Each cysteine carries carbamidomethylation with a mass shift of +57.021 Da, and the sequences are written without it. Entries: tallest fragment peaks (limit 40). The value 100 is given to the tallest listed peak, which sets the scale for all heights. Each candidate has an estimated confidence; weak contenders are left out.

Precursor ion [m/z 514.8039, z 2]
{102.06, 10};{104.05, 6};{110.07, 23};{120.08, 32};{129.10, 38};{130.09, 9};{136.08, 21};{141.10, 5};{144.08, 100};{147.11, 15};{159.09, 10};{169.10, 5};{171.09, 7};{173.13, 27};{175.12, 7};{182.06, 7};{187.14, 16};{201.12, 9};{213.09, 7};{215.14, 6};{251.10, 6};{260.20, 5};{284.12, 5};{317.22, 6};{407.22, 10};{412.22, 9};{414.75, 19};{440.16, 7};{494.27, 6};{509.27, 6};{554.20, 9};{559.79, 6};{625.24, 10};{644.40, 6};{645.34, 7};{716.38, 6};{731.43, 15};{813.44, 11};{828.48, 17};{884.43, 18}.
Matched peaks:
147.11: y1
260.20: y2
317.22: y3
644.40: y6
731.43: y7
828.48: y8
414.75: y8++
201.12: b2
129.10: y1-H2O
130.09: y1-NH3
173.13: a2
ID: SIPSLVDGLK (prob. 0.99)
Mods: none | Bond coverage: 6 of 9 | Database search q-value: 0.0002

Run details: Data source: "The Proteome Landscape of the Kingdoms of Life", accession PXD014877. Experimental condition: organism: Gallus gallus; fraction: high-pH fraction 7. Proteolysis was carried out with trypsin. For these measurements the instrument was Q Exactive and fragmentation was done by HCD.